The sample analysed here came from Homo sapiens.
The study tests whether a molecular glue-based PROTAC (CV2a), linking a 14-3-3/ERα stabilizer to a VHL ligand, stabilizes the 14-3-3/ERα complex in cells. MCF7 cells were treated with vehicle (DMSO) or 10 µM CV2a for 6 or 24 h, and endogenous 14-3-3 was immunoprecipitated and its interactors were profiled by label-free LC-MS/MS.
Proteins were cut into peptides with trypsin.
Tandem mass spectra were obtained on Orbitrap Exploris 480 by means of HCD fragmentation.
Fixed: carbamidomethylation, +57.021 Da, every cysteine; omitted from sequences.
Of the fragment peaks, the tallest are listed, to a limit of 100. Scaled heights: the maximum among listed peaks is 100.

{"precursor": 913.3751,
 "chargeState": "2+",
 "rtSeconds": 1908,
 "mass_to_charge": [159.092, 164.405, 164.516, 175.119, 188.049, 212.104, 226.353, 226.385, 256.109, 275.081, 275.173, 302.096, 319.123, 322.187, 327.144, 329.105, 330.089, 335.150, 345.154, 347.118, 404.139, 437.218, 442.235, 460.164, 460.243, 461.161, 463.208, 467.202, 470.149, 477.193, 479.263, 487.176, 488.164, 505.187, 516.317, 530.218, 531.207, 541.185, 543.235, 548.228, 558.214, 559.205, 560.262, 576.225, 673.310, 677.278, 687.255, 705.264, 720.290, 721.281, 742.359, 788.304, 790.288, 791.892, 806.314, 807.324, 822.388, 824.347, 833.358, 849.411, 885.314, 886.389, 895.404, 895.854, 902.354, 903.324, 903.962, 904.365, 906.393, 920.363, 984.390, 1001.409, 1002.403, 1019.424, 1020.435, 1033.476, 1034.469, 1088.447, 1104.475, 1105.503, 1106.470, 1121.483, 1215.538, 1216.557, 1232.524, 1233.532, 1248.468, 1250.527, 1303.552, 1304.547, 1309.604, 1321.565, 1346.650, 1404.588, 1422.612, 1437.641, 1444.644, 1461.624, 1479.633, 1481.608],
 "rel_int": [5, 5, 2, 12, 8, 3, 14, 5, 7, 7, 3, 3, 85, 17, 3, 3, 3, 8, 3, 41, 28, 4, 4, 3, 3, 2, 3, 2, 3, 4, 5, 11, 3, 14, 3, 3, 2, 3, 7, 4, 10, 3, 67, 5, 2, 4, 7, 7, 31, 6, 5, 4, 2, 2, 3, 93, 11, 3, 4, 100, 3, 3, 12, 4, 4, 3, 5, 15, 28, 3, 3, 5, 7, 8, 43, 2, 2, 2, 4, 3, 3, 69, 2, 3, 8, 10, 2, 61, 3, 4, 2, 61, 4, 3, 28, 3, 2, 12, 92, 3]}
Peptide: CWGTAETNVSCPQCR [99%]
Modified residues: only the fixed ones
Elemental formula: C72H112N24O26S3
Precursor error: +0.8 ppm
Bonds covered: 14 of 14
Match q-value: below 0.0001
Protein's organism: Homo sapiens
Peak annotations: 175.12 y1; 335.15 y2; 463.21 y3; 560.26 y4; 720.29 y5; 807.32 y6; 906.39 y7; 1020.44 y8; 1121.48 y9; 1250.53 y10; 1321.57 y11; 1422.61 y12; 1479.63 y13; 833.36 y14^2; 347.12 b2; 404.14 b3; 505.19 b4; 576.23 b5; 705.26 b6; 806.31 b7; 920.36 b8; 1019.42 b9; 543.24 y4-NH3; 1232.52 y10-H2O; 1303.55 y11-H2O; 1304.55 y11-NH3; 1461.62 y13-H2O; 824.35 y14-H2O^2; 329.11 b2-H2O; 487.18 b4-H2O; 558.21 b5-H2O; 687.26 b6-H2O; 788.30 b7-H2O; 902.35 b8-H2O; 903.32 b8-NH3; 1001.41 b9-H2O; 1002.40 b9-NH3; 1088.45 b10-H2O; 1248.47 b11-H2O; 319.12 a2; 477.19 a4; 548.23 a5; 904.37 p-H2O^2; 327.14 int(WGT-H2O); 345.15 int(WGT); 159.09 W immonium; 1233.53 y10-H2O isotope